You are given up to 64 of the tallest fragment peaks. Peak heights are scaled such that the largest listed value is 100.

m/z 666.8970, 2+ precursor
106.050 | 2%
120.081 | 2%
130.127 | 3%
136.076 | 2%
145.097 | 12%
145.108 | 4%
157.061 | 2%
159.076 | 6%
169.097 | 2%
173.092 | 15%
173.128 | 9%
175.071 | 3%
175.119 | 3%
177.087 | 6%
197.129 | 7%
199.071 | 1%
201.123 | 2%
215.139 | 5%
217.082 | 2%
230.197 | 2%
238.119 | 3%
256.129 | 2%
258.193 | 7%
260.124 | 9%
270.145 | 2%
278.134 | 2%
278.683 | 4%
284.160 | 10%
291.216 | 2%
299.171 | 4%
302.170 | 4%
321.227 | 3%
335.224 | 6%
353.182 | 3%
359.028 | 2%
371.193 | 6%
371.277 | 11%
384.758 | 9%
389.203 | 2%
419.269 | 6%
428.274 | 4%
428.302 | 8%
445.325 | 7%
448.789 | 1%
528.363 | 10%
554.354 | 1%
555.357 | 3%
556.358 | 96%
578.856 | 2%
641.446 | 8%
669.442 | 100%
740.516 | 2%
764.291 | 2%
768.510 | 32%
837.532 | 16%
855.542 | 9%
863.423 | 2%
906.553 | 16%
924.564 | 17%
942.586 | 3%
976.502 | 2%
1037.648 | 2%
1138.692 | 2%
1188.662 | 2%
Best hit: [iTRAQ4plex]-LIGQIVSSITAS
Probability correct: 99%
Competing matches: none
Mods: an iTRAQ 4-plex tag on the N-terminus | Monoisotopic mass: 1331.7782 Da | Precursor error: +0.9 ppm | Intensity explained: 80% | Bond coverage: 10 of 11 | Residues whose order the peaks leave open: S8-I9
Peaks accounted for:
m/z 669.442: b5
m/z 556.358: b4
m/z 768.510: b6
m/z 924.564: b8-H2O
m/z 837.532: b7-H2O
m/z 173.092: int(TA)
m/z 145.097: int(TA-CO)
m/z 371.277: b2
m/z 528.363: a4
m/z 284.160: int(SIT-H2O)
m/z 173.128: int(SI-CO)
m/z 855.542: b7
m/z 260.124: y3-H2O
m/z 641.446: a5
m/z 428.302: b3
m/z 197.129: int(IT-H2O)
m/z 258.193: b1
m/z 159.076: y2-H2O
m/z 177.087: y2
m/z 215.139: int(IT)
m/z 145.108: tag ion
m/z 302.170: int(SIT)
m/z 299.171: int(IGQ)
m/z 175.071: int(SS)
m/z 389.203: int(SSIT)
m/z 106.050: y1
m/z 230.197: a1
m/z 278.134: y3
m/z 157.061: int(SS-H2O)
m/z 1037.648: b9-H2O
m/z 740.516: a6
m/z 201.123: int(SI)
m/z 1138.692: b10-H2O

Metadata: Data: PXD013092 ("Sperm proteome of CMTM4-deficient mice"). Organism of origin: Mus musculus. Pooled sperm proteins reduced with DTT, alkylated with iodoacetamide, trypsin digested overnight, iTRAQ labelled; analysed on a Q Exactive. Sample details: material: sperm; itraq mix: Cmtm4 knockout and wild type. Proteins were proteolysed with trypsin. MS used: Q Exactive.